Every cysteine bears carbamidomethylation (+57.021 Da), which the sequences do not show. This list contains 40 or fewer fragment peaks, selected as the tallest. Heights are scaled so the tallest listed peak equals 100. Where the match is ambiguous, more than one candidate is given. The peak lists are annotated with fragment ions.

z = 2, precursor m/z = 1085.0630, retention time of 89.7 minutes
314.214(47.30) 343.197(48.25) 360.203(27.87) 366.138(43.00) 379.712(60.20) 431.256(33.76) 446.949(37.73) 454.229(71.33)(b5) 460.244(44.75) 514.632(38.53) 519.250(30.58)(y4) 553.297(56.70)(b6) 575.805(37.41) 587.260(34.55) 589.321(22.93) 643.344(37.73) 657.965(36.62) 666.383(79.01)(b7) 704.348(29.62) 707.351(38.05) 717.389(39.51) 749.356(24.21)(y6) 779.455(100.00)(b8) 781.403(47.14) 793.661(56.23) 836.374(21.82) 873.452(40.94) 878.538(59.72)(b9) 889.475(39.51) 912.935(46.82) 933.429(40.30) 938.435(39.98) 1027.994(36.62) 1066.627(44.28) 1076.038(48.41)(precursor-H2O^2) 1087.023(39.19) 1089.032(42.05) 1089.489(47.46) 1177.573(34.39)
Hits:
- [Delta:H(2)C(2)]-LADGAVLIVDAAEGVMVNTER (uncertain, 40%)

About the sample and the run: Organism(s): Arabidopsis thaliana. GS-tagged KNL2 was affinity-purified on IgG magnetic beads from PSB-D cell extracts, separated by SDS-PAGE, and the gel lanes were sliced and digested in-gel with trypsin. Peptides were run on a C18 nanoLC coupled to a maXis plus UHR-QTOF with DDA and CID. Conditions of this sample: extract: IgG bead affinity purification, in-gel tryptic digest. Proteolysis: trypsin. Measurements were performed with maXis as the instrument.